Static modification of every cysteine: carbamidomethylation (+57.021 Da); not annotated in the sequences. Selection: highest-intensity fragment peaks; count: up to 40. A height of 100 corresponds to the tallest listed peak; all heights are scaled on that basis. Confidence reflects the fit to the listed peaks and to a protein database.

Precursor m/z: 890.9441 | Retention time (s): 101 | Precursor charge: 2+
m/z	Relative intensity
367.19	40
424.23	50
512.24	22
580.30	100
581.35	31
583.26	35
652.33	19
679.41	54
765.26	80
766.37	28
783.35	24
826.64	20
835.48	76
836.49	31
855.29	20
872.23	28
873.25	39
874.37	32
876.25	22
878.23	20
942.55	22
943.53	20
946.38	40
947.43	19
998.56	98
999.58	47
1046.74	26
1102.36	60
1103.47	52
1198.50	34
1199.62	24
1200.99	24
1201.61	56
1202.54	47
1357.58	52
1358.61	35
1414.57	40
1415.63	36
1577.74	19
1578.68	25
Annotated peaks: 367.19 y3 +YGK | 424.23 y4 +G | 580.30 y6 +GV | 679.41 y7 +V | 835.48 y9 +GV | 998.56 y10 +Y | 1198.50 y12 +SI | 512.24 b4 | 583.26 b5 +A | 783.35 b7 +SI | 946.38 b8 +Y | 1201.61 b11 +GVV | 1357.58 b13 +GV | 1414.57 b14 +G | 1577.74 b15 +Y | 652.33 b6-H2O | 765.26 b7-H2O | 581.35 y6 13C | 836.49 y9 13C | 947.43 b8 13C | 999.58 y10 13C | 1199.62 y12 13C | 1202.54 b11 13C | 1358.61 b13 13C | 1415.63 b14 13C
Top candidate: LN(-nh3)DWASIYGVVGVGYGK
Match confidence: 0.50
Not ruled out: IN(-nh3)DWASIYGVVGVGYGK (confidence 0.25)
Leucine and isoleucine cannot be told apart here.

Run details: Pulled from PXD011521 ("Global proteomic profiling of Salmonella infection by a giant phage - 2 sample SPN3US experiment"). Peptides were generated by digestion with trypsin. Instrument for these spectra: LTQ Orbitrap Velos. Fragment m/z values are accurate only to about 0.5.